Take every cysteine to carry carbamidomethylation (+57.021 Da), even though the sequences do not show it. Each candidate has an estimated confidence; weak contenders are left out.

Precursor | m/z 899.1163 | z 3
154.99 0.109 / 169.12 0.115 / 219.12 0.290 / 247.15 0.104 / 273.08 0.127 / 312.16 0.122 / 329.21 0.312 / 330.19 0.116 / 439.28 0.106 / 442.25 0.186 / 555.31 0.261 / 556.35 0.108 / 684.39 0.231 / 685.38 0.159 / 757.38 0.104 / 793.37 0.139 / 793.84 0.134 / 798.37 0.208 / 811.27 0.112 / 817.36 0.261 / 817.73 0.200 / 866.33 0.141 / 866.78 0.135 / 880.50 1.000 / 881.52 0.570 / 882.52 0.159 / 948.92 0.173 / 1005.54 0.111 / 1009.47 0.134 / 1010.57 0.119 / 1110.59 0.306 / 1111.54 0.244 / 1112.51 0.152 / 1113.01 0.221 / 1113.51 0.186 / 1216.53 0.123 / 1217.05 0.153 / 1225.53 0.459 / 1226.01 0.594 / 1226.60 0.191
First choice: VFGPASQLGVSLFEDTEPVELLPGR, carrying a calcium ion in place of two protons (+37.947 Da) at an undetermined site
Reliability: about even
Runners-up: none in contention
Neutral mass: 2694.327 Da
Fragment assignments:
mz,ion
219.12,a2+
247.15,b2+
312.16,y3-NH3+
329.21,y3+
442.25,y4+
555.31,y5+
556.35,y5+ M+1
684.39,y6+
793.37,b15++
880.50,y8+
881.52,y8+ M+1
948.92,y17++
1009.47,y9+
1110.59,y10+
1111.54,y10+ M+1
1113.01,y20++
1216.53,y23-NH3++ or y23-H2O++
1225.53,y11+

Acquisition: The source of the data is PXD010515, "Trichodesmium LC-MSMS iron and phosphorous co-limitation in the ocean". The sample is from Trichodesmium erythraeum IMS101. Recorded for this sample: strain: IMS101. The protease used was trypsin. MS used: Orbitrap Fusion. Fragment tolerance: 0.5 m/z.